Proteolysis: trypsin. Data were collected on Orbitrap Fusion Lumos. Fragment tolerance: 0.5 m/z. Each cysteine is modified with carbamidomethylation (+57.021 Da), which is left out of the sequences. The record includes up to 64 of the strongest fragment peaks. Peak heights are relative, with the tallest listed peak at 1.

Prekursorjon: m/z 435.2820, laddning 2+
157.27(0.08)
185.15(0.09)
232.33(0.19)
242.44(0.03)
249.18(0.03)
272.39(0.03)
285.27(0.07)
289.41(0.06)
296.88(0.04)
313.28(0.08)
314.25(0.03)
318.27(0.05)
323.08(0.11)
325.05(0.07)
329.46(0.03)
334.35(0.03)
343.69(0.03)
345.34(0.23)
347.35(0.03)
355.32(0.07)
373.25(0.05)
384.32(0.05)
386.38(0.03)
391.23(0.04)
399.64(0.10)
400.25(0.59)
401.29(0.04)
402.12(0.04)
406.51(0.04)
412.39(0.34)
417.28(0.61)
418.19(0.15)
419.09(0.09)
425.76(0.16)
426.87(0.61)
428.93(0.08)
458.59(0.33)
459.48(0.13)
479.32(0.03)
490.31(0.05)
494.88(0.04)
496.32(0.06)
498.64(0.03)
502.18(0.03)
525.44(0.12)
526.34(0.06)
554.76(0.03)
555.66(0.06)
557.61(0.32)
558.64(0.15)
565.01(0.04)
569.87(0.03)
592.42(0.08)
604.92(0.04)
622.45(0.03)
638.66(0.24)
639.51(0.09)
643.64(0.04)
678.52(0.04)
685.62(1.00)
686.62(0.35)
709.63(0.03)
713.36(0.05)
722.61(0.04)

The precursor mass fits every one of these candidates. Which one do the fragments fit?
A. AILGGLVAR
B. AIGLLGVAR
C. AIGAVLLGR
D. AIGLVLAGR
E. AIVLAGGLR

C, which is AIGAVLLGR. Ion matches (b and y): 9 for A, 10 for B, 14 for C, 9 for D and 7 for E.

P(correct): 99%
Peak labels:
  157.27 a2 or y1-H2O
  185.15 b2
  232.33 y2
  242.44 b3
  313.28 b4
  345.34 y3
  400.25 y8++
  412.39 b5
  458.59 y4
  459.48 y4 isotope
  525.44 b6
  557.61 y5
  558.64 y5 isotope
  638.66 b7
  639.51 b7 isotope
  685.62 y7
  686.62 y7 isotope